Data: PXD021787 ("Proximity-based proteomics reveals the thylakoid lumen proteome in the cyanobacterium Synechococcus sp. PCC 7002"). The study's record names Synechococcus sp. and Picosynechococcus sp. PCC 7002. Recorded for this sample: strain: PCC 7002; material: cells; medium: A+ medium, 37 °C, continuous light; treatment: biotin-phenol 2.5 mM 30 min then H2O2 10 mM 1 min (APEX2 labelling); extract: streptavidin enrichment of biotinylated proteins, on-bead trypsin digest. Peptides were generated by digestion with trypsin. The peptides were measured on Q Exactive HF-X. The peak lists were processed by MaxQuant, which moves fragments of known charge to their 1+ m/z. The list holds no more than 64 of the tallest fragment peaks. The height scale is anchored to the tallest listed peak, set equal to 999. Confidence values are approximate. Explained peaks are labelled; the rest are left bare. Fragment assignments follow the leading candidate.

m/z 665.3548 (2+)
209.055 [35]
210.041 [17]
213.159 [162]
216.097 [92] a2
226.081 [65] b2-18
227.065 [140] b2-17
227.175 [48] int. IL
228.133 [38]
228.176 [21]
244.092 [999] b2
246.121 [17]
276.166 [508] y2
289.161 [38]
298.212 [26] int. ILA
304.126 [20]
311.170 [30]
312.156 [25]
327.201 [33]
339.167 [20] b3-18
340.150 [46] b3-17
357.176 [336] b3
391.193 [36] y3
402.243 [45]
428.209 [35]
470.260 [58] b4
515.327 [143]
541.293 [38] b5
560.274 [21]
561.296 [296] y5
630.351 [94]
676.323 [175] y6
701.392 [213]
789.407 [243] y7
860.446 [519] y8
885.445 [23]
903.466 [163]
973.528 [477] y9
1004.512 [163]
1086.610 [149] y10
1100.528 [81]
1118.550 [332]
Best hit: DQILAIDGIDTR
Estimated probability: 0.99
PTMs: none
Molecular formula: C56H96N16O21
Monoisotopic mass: 1328.6936 Da
Precursor mass error: +1.1 ppm
Bond coverage: 8 of 11
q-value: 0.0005
Neutral mass: 1328.695 Da
Order not fixed by the main ion series: D1-Q2, G8-I9, T11-R12